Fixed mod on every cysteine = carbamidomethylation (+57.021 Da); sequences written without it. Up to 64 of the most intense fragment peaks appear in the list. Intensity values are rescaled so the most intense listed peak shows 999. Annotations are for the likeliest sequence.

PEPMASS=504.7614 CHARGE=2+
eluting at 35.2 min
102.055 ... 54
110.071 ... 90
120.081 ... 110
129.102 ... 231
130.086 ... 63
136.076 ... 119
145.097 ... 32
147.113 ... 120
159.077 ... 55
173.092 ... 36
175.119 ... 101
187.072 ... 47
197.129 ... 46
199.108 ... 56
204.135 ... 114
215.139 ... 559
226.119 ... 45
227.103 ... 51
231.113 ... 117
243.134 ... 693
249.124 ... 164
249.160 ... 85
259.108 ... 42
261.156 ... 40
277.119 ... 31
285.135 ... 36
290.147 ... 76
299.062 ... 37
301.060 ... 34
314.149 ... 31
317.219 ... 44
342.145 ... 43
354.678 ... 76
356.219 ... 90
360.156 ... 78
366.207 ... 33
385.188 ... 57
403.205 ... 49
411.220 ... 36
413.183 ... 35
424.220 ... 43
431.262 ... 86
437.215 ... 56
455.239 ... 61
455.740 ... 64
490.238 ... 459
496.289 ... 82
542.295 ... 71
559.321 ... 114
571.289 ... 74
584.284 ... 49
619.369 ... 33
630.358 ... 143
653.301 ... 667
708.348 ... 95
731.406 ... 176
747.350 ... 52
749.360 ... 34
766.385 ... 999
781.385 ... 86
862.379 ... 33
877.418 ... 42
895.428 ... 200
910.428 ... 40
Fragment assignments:
175.119	y1
403.205	y3
490.238	y4
653.301	y5
766.385	y6
895.428	y7
243.134	b2
356.219	b3
749.360	y6-NH3
877.418	y7-H2O
215.139	a2
102.055	E immonium
136.076	Y immonium
Putative peptide: LELYSNNR, 99%
Modified residues: none
Molecular formula: C43H69N13O15
Precursor mass error: +4.6 ppm
Cleavages seen: 6 of 7
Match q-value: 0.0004
Organism: Cricetulus griseus
Observed mass: 1007.508 Da
Further peaks fit a co-eluting peptide: EFTAQNLGK [z=2] - y1 147.113, y2 204.135, b2 277.119, y3 317.219, y4 431.262, y5 559.321, y6 630.358, y7 731.406

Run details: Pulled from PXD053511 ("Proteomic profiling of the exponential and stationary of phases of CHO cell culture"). Sampled organism(s): Cricetulus griseus. Recorded for this sample: strain: CHO-K1GS (non-antibody producing); material: cell pellet; medium: CD FortiCHO with 4 mM L-glutamine; treatment: cycloheximide before harvest; dose: 100 µg/ml for 5 min; time: 96 h (exponential phase). Proteolysis was carried out with trypsin. Mass spectrometer: Orbitrap Eclipse. Fragmentation method: HCD.